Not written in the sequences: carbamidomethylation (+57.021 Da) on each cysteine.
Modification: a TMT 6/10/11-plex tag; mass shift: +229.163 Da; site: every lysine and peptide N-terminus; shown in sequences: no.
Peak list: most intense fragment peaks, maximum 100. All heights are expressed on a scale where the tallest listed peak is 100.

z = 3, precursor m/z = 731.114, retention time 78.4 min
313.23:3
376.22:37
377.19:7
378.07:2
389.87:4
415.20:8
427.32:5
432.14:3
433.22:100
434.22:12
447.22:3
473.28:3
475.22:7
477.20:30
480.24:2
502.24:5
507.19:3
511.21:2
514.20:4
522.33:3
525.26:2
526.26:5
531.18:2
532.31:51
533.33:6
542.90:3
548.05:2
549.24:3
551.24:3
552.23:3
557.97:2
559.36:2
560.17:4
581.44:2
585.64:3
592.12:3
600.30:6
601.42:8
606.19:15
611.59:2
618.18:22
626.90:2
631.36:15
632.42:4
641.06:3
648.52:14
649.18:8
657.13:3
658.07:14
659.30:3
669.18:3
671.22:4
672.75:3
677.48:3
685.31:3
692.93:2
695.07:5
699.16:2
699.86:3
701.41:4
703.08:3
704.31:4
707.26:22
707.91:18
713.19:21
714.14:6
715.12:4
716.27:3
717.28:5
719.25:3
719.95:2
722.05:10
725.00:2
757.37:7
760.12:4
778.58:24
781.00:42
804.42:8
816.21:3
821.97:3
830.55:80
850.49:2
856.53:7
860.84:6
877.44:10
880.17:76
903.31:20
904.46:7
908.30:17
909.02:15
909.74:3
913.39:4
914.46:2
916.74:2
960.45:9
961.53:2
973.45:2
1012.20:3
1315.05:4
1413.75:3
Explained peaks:
376.22 → y1 +K
433.22 → y2 +G
532.31 → y3 +V
631.36 → y4 +V
778.58 → y5 +F
877.44 → y6 +V
600.30 → b4
804.42 → b6 +GF
960.45 → b8 +VG
601.42 → b11 2+ +PGS
658.07 → b12 2+ +L
1413.75 → b13 +V
707.26 → b13 2+
781.00 → b14 2+ +F
830.55 → b15 2+ +V
880.17 → b16 2+ +V
908.30 → b17 2+ +G
415.20 → y2-H2O
377.19 → y1 iso1
434.22 → y2 iso1
533.33 → y3 iso1
632.42 → y4 iso1
961.53 → b8 iso1
Peptide: SGLLGFVGPGSLVFVVGK
Conf.: almost certain, 99%
Modified residues: only the fixed ones | Elemental formula: C99[13C]8H173N21[15N]2O25 | Theoretical neutral mass: 2190.3182 Da | Intensity explained: 59% | Bond coverage: 10 of 17 | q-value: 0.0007 | Taxon: Homo sapiens

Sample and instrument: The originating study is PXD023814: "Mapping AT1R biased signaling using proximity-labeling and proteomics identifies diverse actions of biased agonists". The sample analysed here came from Homo sapiens. Sample conditions: material: cells (streptavidin-enriched proximity-labeled proteins); genotype: doxycycline-inducible AT1R-APEX overexpression; extract: biotin-streptavidin enrichment; method: TMT multiplexed labeling, Orbitrap. Proteins were cut into peptides with trypsin. Fragmentation = CID. The fragment scans are low resolution (about ±0.5 m/z).